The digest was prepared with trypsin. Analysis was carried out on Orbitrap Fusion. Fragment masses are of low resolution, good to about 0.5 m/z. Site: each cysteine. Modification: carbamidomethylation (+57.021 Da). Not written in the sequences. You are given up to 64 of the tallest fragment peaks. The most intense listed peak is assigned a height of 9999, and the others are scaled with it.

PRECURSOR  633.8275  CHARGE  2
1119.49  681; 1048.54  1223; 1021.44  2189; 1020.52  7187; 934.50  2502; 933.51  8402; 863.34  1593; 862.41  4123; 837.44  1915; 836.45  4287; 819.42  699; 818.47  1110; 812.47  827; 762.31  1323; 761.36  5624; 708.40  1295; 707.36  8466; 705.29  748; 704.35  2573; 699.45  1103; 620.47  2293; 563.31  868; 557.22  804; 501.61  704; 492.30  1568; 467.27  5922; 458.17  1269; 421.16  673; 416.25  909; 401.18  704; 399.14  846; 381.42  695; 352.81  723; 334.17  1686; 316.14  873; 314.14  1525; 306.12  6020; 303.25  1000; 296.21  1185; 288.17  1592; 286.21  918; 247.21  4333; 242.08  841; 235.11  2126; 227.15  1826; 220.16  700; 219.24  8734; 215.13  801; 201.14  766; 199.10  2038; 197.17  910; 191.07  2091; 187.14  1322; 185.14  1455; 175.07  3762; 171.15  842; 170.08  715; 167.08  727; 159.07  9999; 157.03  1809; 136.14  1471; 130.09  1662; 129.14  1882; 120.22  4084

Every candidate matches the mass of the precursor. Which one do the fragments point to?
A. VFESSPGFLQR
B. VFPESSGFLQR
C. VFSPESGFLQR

Option C.

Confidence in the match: very strong
Annotated peaks: 120.22 = imm F; 157.03 = y1-H2O; 175.07 = y1; 219.24 = a2; 247.21 = b2; 286.21 = y2-NH3; 303.25 = y2; 306.12 = a3; 316.14 = b3-H2O; 334.17 = b3; 416.25 = y3; 467.27 = y8^2+; 563.31 = y4; 620.47 = y5; 704.35 = b7; 705.29 = b7 M+1; 707.36 = y6; 708.40 = y6 M+1; 818.47 = y7-H2O; 836.45 = y7; 837.44 = y7 M+1; 933.51 = y8; 934.50 = y8 M+1; 1020.52 = y9; 1021.44 = y9 M+1